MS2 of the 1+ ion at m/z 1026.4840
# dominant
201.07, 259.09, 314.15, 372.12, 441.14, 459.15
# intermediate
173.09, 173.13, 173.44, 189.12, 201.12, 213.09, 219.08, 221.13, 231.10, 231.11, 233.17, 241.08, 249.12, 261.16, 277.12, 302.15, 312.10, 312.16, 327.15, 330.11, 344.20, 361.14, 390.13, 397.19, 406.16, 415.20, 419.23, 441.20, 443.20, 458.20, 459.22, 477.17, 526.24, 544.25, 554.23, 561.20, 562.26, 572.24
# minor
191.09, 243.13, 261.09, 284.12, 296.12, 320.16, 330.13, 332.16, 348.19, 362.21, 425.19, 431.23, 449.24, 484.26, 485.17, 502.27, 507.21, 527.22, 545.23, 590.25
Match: EEMSLFTAV
Assignment confidence: high
Monoisotopic mass: 1025.4739 Da
Mass error: +2.7 ppm
Matched intensity: 34%
Bonds covered: 5 of 8
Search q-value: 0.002
Protein match: Nuclear receptor subfamily 1 group D member 2 (NR1D2, Q14995)
Residues: 501-509
Taxon: Homo sapiens
Observed mass: 1025.477 Da
Peak assignments: {"189.12": "y2", "231.10": "a2", "259.09": "b2", "302.15": "int FTA-H2O", "314.15": "int MSL-H2O", "320.16": "int FTA", "332.16": "int MSL", "344.20": "int LFT-H2O", "348.19": "int SLF", "362.21": "int LFT", "390.13": "b3", "419.23": "y4-H2O", "449.24": "int SLFT", "459.15": "b4-H2O", "477.17": "b4", "562.26": "a5", "572.24": "b5-H2O", "590.25": "b5"}

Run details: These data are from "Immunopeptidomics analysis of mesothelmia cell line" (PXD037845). Sample species: Homo sapiens. Take into account that no protease digestion was applied to these peptides. Data were collected on Orbitrap Fusion.